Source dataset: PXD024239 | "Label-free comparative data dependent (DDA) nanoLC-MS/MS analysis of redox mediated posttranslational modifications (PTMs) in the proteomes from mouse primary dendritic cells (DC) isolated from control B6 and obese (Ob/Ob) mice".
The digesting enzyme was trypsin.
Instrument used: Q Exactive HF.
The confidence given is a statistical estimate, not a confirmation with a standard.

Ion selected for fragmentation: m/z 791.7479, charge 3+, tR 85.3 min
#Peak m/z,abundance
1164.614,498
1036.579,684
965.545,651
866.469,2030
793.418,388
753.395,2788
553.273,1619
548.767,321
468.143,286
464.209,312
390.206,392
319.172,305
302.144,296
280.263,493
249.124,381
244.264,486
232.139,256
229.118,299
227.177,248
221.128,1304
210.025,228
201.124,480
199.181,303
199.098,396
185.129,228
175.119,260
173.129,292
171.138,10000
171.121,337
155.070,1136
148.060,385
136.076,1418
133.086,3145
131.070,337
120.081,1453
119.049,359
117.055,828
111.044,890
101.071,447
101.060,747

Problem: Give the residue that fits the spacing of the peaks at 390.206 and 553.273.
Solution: Observed difference: 163.067. Matching residue: tyrosine (Y). Residue mass: 163.063.

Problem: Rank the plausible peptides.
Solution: TFNTPAMYVAIQAVLSLYASGR, 99%

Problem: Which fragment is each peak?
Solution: 175.119 is y1, 232.139 is y2, 319.172 is y3, 390.206 is y4, 553.273 is y5, 753.395 is y7, 866.469 is y8, 965.545 is y9, 1036.579 is y10, 249.124 is b2, 464.209 is b4, 302.144 is y3-NH3, 221.128 is a2, 101.071 is imm(Q), 120.081 is imm(F), 136.076 is imm(Y)

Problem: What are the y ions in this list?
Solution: y1, y2, y3, y4, y5, y7, y8, y9 and y10.

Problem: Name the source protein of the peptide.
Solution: Actin, cytoplasmic 2 (Actg1, P63260), residues 126 to 147 (not unique: other genes encoding it, 1).

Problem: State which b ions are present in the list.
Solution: b2 and b4.